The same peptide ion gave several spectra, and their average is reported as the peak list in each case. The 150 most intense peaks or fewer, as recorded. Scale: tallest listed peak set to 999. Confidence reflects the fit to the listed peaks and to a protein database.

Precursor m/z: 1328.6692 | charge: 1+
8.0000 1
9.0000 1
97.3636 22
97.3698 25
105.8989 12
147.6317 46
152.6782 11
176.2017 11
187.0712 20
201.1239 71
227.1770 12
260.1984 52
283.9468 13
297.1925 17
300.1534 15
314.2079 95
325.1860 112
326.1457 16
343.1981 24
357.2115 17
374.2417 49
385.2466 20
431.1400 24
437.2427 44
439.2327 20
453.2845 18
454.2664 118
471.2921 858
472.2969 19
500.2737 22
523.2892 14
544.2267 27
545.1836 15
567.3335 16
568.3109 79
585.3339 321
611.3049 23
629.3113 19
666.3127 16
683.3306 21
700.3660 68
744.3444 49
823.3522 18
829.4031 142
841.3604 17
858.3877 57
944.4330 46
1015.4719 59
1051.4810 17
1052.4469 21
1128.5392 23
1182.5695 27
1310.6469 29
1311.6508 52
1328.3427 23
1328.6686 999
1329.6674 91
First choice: SLIADEDNPNLK
Confidence: 0.99
Alternatives: none
Modifications: none
Calculated mass: 1327.6620 Da
Matched intensity: 85%
Organism: Escherichia coli
Ion assignments: {"187.0712": "AD internal", "201.1239": "b2", "227.1770": "LI internal", "260.1984": "y2", "300.1534": "IAD internal", "314.2079": "b3", "325.1860": "PNL internal", "326.1457": "NPN internal", "374.2417": "y3", "385.2466": "b4", "431.1400": "ADED internal", "439.2327": "NPNL internal", "453.2845": "y4-18", "471.2921": "y4", "472.2969": "y4 M+1", "500.2737": "b5", "585.3339": "y5", "611.3049": "b6-18", "629.3113": "b6", "683.3306": "y6-17", "700.3660": "y6", "744.3444": "b7", "829.4031": "y7", "841.3604": "b8-17", "858.3877": "b8", "944.4330": "y8", "1015.4719": "y9", "1051.4810": "b10-18", "1052.4469": "b10-17", "1182.5695": "b11", "1310.6469": "precursor-18", "1311.6508": "precursor-17", "1328.6686": "precursor", "1329.6674": "precursor M+1"}

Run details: The sample was obtained from Escherichia coli. Fragmentation type: HCD.